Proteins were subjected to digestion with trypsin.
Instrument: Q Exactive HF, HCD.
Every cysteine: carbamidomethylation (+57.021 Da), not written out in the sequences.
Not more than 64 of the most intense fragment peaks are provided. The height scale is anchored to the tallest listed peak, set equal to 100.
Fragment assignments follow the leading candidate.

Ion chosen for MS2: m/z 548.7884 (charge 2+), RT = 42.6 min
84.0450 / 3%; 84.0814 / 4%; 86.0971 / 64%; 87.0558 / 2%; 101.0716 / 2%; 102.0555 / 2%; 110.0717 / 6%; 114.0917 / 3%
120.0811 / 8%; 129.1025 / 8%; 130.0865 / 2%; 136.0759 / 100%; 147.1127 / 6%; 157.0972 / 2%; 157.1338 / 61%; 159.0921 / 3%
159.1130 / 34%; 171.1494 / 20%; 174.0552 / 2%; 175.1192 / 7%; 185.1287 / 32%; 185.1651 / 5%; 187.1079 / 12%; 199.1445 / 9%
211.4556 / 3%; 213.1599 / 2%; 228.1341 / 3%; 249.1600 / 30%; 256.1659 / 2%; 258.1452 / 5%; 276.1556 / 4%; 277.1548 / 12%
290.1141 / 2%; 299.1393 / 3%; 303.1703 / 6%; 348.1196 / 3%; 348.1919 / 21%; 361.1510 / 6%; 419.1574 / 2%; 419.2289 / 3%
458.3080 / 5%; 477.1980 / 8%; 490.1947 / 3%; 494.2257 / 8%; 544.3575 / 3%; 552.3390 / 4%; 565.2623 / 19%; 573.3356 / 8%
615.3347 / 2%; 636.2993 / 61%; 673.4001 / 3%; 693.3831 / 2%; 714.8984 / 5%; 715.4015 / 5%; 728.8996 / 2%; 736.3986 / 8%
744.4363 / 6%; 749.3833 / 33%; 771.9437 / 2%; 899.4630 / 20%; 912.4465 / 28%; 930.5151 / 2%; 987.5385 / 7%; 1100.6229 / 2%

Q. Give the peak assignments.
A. y1 +K (147.1127), y2 +E (276.1556), y3 +W(diox) (494.2257), y4 +A (565.2623), y5 +A (636.2993), y6 +L (749.3833), y7 +Y (912.4465), b2 +AL (185.1287), b3 +Y (348.1919), y1-H2O (129.1025), y1-NH3 (130.0865), y2-H2O (258.1452), y3-NH3 (477.1980), a2 (157.1338), int. LY-CO (249.1600), int. LAA (256.1659), int. LY (277.1548), int. AW(diox) (290.1141), int. W(diox)E (348.1196), int. AAW(diox) (361.1510), int. AW(diox)E (419.1574), int. YLAA (419.2289), int. AAW(diox)E (490.1947), Imm-E-H2O (84.0450), Imm-K-NH3 (84.0814), Imm-L/I (86.0971), Imm-E (102.0555), Imm-Y (136.0759), Imm-W (159.0921)

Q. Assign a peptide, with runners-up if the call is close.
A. ALYLAAW(diox)EK, probability 90%

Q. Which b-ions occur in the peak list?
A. b2 and b3.

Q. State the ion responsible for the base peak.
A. That peak, m/z 136.0759, is Imm-Y: the immonium ion of tyrosine.

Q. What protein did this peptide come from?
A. ABC-type transporter, periplasmic component (H16_A2383, Q0K943), residues 285 to 293.